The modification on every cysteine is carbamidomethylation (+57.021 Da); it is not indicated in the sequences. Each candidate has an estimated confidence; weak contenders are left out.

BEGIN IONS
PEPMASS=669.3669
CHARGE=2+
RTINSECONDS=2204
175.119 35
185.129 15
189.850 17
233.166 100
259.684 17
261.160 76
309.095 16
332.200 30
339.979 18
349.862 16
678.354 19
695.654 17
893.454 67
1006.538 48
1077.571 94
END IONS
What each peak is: 175.119 = y(1) +R | 678.354 = y(5) | 893.454 = y(7) +SQ | 1006.538 = y(8) +L | 1077.571 = y(9) +A | 261.160 = b(2) +FL | 332.200 = b(3) +A | 233.166 = a(2) | 185.129 = internal LA
Candidate sequences: {"FLALSQNLFER": "99%"}
PTMs: none; Chemical formula: C62H96N16O17; Share of listed intensity explained: 83%; Cleavages seen: 5 of 10; Peptide ends: one end was not made by the enzyme

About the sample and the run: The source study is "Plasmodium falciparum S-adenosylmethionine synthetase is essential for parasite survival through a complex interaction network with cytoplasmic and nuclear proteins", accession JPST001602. Sample details: organism: Plasmodium falciparum; strain: NF54; extract: streptavidin pull-down of biotinylated proteins; method: nanoLC-MS/MS Orbitrap Exploris 480 DDA positive mode. Protease used: trypsin. The data were collected using HCD fragmentation.